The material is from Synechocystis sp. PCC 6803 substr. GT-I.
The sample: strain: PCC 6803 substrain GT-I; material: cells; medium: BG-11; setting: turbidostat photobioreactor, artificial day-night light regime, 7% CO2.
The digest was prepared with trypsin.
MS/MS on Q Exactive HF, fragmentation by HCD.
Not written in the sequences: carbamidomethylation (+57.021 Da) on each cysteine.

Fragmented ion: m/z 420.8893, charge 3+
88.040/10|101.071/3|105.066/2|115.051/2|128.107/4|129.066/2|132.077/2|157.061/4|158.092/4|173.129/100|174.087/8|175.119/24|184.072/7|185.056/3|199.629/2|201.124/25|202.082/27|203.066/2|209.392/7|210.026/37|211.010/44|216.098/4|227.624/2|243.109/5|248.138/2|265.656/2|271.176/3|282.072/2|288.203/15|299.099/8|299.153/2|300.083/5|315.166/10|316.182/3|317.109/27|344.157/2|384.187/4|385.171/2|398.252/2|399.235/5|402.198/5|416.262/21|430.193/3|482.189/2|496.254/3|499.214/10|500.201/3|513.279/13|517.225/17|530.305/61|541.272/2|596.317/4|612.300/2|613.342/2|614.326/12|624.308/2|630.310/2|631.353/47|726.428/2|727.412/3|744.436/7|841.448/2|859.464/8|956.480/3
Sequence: SINSDITNQIR
Reliability: near certain
Other candidates: -
Mods: none | Calculated mass: 1259.6470 Da | Error: -0.7 ppm | Intensity explained: 80% | Cleavages seen: 9 of 10 | Observed mass: 1259.646 Da
Interpreted peaks:
a2 173.129
y4 530.305
y5 631.353
NS internal 202.082
NSD internal 317.109
b2 201.124
y1 175.119
y3 416.262
b5 517.225
y2 288.203
y4-NH3 513.279
y5-NH3 614.326
b5-H2O 499.214
b3 315.166
imm D 88.040
NSD-H2O internal 299.099
y7 859.464
NS-CO internal 174.087
y6 744.436
NS-H2O internal 184.072
y3-NH3 399.235
b4 402.198
NQ internal 243.109
b4-H2O 384.187
y1-NH3 158.092
TN internal 216.098
y2-NH3 271.176
y5++ 316.182
INSD internal 430.193
SD-H2O internal 185.056
y6-NH3 727.412
b5-NH3 500.201
imm Q 101.071
y7-H2O 841.448
TNQ internal 344.157
b4-NH3 385.171
y3-H2O 398.252
y4++ 265.656
b6 630.310
y6-H2O 726.428
y5-H2O 613.342
SD internal 203.066
b6-H2O 612.300